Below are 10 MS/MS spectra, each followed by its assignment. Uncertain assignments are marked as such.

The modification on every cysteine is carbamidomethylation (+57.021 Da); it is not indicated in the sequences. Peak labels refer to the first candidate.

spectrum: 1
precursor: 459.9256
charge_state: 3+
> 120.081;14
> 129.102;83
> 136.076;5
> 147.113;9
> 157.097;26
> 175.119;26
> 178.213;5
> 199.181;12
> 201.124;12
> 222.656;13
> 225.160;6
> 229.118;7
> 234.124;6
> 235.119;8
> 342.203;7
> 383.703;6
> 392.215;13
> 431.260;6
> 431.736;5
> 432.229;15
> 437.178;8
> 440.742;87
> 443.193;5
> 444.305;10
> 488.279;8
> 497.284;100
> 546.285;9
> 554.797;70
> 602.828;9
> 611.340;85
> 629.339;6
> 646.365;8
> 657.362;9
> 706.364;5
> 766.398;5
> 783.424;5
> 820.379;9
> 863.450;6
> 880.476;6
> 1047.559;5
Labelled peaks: y1 at 175.119, y3 at 444.305, y3²⁺ at 222.656, y5 at 646.365, y6 at 783.424, y6²⁺ at 392.215, y7 at 880.476, y7²⁺ at 440.742, y9²⁺ at 554.797, y10²⁺ at 611.340, y5-NH3 at 629.339, y6-NH3 at 766.398, y6-NH3²⁺ at 383.703, y7-NH3 at 863.450, y7-H2O²⁺ at 431.736, y7-NH3²⁺ at 432.229, y8-H2O²⁺ at 488.279, y9-NH3²⁺ at 546.285, y10-NH3²⁺ at 602.828, internal LD-CO at 201.124, internal LD at 229.118, internal PH at 235.119, internal LDL at 342.203, internal PHSD at 437.178, internal PHSDLR at 706.364
Assignment: (ac)-ILDLPHSDLRR with an M+1 precursor [0.90]
Molecular formula: C60H101N19O18 | Calculated monoisotopic mass: 1375.7572 Da | Neutral mass: 1376.755 Da (M+1 peak)

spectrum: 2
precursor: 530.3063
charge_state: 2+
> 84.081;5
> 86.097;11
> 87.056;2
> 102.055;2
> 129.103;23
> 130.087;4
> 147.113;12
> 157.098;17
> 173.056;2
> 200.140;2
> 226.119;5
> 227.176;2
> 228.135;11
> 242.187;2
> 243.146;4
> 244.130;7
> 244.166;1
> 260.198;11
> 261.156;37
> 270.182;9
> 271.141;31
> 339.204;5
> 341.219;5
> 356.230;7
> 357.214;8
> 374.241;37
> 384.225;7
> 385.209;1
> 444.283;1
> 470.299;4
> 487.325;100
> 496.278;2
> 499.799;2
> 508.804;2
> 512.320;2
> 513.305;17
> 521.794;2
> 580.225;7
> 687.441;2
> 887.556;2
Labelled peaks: y1 at 147.113, y2 at 261.156, y3 at 374.241, y4 at 487.325, y4²⁺ at 244.166, y6 at 687.441, y8 at 887.556, y8²⁺ at 444.283, y1-H2O at 129.103, y1-NH3 at 130.087, y2-H2O at 243.146, y2-NH3 at 244.130, y3-H2O at 356.230, y3-NH3 at 357.214, y4-NH3 at 470.299, internal IN-CO at 200.140, internal IL at 227.176, internal IN at 228.135, internal LIN at 341.219, immonium K-NH3 at 84.081, immonium L/I at 86.097, immonium N at 87.056, immonium E at 102.055
Assignment: (ac)-ESLSILINK with an M+1 precursor [0.90]
Molecular formula: C47H83N11O16 | Calculated monoisotopic mass: 1057.6019 Da | Neutral mass: 1058.598 Da (M+1 peak)

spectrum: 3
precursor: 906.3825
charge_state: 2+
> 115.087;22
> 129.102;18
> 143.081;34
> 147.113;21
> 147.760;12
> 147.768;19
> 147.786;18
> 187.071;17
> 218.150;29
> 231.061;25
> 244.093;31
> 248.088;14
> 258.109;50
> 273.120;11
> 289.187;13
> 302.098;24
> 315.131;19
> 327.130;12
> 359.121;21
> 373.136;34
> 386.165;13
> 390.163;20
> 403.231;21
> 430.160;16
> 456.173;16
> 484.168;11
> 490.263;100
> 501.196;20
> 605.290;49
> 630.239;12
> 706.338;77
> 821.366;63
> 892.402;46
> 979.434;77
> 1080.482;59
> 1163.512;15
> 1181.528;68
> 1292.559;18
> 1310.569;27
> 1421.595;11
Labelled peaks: y1 at 147.113, y2 at 218.150, y3 at 289.187, y4 at 403.231, y5 at 490.263, y6 at 605.290, y7 at 706.338, y8 at 821.366, y9 at 892.402, y10 at 979.434, y11 at 1080.482, y12 at 1181.528, y13 at 1310.569, b2 at 143.081, b3 at 258.109, b4 at 373.136, b5 at 501.196, b6 at 630.239, y1-H2O at 129.102, y12-H2O at 1163.512, y13-H2O at 1292.559, y14-NH3 at 1421.595, b5-NH3 at 484.168, a2 at 115.087, internal AD at 187.071, internal DD at 231.061, internal DQ at 244.093, internal SNA at 273.120, internal ADD at 302.098, internal DDQ at 359.121, internal ADDQ at 430.160
Assignment: AADDQETTSADTN(deam)SNAAK with an M+1 precursor [0.98]
Molecular formula: C69H111N21O36 | Calculated monoisotopic mass: 1809.7501 Da | Neutral mass: 1810.750 Da (M+1 peak)

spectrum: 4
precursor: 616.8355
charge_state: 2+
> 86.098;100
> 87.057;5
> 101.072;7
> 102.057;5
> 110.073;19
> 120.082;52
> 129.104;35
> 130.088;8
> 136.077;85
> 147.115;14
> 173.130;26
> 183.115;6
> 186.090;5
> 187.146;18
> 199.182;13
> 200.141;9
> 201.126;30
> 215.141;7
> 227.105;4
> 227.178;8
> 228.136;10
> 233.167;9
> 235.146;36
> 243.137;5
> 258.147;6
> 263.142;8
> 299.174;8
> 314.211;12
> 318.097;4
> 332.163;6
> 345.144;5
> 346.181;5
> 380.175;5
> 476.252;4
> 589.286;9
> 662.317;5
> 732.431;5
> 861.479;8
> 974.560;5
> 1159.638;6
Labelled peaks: -
Assignment: no peptide assigned
Neutral mass: 1231.656 Da

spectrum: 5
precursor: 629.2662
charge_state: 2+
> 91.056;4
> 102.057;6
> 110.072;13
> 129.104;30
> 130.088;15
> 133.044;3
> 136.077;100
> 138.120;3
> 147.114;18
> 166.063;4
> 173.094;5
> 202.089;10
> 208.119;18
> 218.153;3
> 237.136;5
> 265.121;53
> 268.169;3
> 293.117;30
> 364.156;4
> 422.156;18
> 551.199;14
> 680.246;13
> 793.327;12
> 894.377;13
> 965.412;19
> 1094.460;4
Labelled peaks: -
Assignment: no peptide assigned
Neutral mass: 1256.518 Da

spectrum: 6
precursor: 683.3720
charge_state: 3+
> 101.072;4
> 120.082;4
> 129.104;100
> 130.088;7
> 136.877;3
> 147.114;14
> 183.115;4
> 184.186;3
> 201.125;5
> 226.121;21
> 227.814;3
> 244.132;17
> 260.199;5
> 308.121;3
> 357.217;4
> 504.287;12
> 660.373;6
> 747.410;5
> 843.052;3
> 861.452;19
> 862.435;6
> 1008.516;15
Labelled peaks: -
Assignment: no reliable match
Neutral mass: 2047.094 Da

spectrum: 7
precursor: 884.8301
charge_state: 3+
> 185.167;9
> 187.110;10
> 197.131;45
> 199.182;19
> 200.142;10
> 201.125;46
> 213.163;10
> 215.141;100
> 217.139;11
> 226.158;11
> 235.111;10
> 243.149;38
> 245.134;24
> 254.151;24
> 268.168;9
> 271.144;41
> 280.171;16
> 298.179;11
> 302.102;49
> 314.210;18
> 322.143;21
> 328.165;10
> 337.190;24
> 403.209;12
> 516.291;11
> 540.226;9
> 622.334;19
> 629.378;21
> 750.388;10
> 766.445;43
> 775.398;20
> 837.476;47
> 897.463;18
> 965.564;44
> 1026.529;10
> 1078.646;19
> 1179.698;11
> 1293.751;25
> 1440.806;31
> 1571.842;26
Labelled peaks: -
Assignment: no confident match
Neutral mass: 2651.468 Da

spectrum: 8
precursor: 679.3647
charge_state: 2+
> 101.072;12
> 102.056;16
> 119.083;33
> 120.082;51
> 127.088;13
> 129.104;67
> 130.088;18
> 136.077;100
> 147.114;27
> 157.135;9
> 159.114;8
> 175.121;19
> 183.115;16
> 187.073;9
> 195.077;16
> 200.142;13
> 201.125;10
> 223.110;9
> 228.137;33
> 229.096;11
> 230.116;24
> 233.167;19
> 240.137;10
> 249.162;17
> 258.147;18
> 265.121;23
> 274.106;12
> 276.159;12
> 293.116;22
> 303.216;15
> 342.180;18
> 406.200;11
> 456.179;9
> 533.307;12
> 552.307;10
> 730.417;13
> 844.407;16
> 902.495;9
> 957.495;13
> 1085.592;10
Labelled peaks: y1 at 147.114, y2 at 276.159, y4 at 552.307, y6 at 844.407, y7 at 957.495, y8 at 1085.592, y1-H2O at 129.104, y1-NH3 at 130.088, y2-H2O at 258.147, internal LYE at 406.200, internal YEY at 456.179, internal QKLY at 533.307, immonium Q at 101.072, immonium E at 102.056, immonium Y at 136.077
Assignment: (ac)-TQKLYEYIEK with an M+1 precursor [0.98]
Molecular formula: C63H97N13O20 | Calculated monoisotopic mass: 1355.6973 Da | Neutral mass: 1356.715 Da (M+1 peak)

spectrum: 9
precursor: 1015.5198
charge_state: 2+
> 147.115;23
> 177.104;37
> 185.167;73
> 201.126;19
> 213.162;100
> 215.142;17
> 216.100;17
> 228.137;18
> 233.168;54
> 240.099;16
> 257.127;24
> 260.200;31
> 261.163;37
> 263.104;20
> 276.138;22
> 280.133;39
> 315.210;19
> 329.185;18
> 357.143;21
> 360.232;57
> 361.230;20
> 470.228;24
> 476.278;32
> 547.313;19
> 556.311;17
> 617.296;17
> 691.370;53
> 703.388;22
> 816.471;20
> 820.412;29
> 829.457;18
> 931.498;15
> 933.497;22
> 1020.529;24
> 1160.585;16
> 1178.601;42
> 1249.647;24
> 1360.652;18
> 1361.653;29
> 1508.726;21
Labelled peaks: -
Assignment: none found
Neutral mass: 2029.025 Da

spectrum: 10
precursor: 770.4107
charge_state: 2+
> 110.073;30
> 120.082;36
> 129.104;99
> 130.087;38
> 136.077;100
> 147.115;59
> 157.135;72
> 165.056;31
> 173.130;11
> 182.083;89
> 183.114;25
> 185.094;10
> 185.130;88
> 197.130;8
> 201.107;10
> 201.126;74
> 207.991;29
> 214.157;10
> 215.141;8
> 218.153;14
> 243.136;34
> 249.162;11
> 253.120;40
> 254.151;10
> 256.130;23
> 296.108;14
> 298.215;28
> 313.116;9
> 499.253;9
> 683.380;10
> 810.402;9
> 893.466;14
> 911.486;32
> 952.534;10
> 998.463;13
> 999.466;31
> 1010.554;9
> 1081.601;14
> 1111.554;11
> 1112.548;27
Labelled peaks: -
Assignment: no reliable match
Neutral mass: 1538.807 Da

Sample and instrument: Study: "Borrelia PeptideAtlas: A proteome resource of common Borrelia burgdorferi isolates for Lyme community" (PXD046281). The sample is from Borreliella burgdorferi.